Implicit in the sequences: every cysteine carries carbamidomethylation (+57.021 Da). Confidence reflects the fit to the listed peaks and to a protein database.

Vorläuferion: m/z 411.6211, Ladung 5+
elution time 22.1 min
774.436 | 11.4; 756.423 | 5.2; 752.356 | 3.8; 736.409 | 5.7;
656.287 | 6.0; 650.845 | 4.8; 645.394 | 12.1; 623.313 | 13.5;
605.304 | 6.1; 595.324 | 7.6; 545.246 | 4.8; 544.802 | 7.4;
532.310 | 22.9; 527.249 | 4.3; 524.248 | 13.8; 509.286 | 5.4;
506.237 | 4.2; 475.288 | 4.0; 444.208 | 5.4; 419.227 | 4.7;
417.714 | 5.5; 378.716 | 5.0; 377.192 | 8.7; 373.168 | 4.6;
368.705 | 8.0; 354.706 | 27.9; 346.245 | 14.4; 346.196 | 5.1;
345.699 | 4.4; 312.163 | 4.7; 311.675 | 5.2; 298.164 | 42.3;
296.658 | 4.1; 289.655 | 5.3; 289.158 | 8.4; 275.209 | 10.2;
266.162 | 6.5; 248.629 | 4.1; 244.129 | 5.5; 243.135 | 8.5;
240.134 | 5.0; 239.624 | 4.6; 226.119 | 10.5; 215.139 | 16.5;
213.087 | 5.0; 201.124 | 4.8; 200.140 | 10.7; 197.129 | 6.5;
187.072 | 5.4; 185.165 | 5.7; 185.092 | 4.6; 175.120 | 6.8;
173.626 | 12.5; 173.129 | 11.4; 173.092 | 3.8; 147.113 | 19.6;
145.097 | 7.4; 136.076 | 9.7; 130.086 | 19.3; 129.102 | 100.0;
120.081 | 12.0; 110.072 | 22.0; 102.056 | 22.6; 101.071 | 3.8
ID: HKEEVLETADKELGEAKK - 99%
Modified residues: none | Chemical formula: C88H148N24O32 | Calculated monoisotopic mass: 2053.0691 Da | Precursor mass error: -0.0 ppm | Intensity explained: 57% | Bond coverage: 14 of 17 | Source protein: Centrosomal protein of 135 kDa (CEP135, Q66GS9)
Fragment assignments:
774.436 | 11.4 y7+; 756.423 | 5.2 y7-H2O+; 752.356 | 3.8 ?; 736.409 | 5.7 b6+;
656.287 | 6.0 ?; 650.845 | 4.8 y12-H2O++; 645.394 | 12.1 y6+; 623.313 | 13.5 b5+;
605.304 | 6.1 b5-H2O+; 595.324 | 7.6 y11++; 545.246 | 4.8 ?; 544.802 | 7.4 y10++;
532.310 | 22.9 y5+; 527.249 | 4.3 ?; 524.248 | 13.8 b4+; 509.286 | 5.4 y9++;
506.237 | 4.2 b4-H2O+; 475.288 | 4.0 y4+; 444.208 | 5.4 internal ADKE; 419.227 | 4.7 ?;
417.714 | 5.5 ?; 378.716 | 5.0 y7-H2O++; 377.192 | 8.7 b3-H2O+; 373.168 | 4.6 ?;
368.705 | 8.0 b6++; 354.706 | 27.9 ?; 346.245 | 14.4 y3+; 346.196 | 5.1 ?;
345.699 | 4.4 ?; 312.163 | 4.7 b5++; 311.675 | 5.2 ?; 298.164 | 42.3 ?;
296.658 | 4.1 ?; 289.655 | 5.3 ?; 289.158 | 8.4 ?; 275.209 | 10.2 y2+;
266.162 | 6.5 b2+; 248.629 | 4.1 ?; 244.129 | 5.5 ?; 243.135 | 8.5 ?;
240.134 | 5.0 ?; 239.624 | 4.6 ?; 226.119 | 10.5 ?; 215.139 | 16.5 ?;
213.087 | 5.0 ?; 201.124 | 4.8 ?; 200.140 | 10.7 ?; 197.129 | 6.5 ?;
187.072 | 5.4 ?; 185.165 | 5.7 ?; 185.092 | 4.6 ?; 175.120 | 6.8 ?;
173.626 | 12.5 y3++; 173.129 | 11.4 ?; 173.092 | 3.8 ?; 147.113 | 19.6 y1+;
145.097 | 7.4 ?; 136.076 | 9.7 ?; 130.086 | 19.3 y1-NH3+; 129.102 | 100.0 y1-H2O+;
120.081 | 12.0 ?; 110.072 | 22.0 Imm-H; 102.056 | 22.6 Imm-E; 101.071 | 3.8 ?

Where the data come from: The sample was obtained from Homo sapiens. enzyme=trypsin. The peptide ions were fragmented by HCD.